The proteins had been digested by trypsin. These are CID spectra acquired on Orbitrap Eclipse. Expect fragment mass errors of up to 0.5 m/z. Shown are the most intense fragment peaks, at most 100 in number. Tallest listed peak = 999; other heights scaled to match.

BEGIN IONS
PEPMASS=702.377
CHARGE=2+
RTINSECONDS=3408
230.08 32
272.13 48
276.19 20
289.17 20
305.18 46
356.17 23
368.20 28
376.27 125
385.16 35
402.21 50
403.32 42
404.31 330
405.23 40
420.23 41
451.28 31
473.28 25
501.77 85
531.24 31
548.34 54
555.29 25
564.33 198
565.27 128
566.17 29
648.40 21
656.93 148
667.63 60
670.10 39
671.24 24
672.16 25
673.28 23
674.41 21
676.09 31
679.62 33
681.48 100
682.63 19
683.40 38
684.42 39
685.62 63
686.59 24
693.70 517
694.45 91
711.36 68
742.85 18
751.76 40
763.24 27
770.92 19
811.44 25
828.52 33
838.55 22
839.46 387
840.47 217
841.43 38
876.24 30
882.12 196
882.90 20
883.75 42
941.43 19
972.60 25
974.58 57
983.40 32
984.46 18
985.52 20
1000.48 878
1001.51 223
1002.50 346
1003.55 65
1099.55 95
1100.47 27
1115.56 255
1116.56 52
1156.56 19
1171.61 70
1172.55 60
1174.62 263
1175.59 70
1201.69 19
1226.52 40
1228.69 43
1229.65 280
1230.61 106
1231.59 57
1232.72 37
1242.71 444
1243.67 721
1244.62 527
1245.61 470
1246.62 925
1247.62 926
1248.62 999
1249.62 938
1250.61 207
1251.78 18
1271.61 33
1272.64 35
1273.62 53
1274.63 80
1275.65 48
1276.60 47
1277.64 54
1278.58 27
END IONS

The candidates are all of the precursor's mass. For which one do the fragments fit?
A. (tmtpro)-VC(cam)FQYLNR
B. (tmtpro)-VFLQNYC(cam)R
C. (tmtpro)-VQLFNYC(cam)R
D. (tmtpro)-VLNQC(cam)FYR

A: (tmtpro)-VC(cam)FQYLNR.

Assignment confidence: firm
Ions assigned: 272.13 (y2-NH3), 289.17 (y2), 376.27 (a1), 402.21 (y3), 404.31 (b1), 405.23 (b1 iso1), 548.34 (y4-NH3), 564.33 (b2), 683.40 (a3), 693.70 (parent-H2O++), 711.36 (b3), 811.44 (a4), 839.46 (b4), 840.47 (y6), 841.43 (y6 iso1), 985.52 (b5-NH3), 1000.48 (y7), 1001.51 (y7 iso1), 1002.50 (b5), 1003.55 (b5 iso1), 1115.56 (b6), 1116.56 (b6 iso1), 1229.65 (b7), 1230.61 (b7 iso1)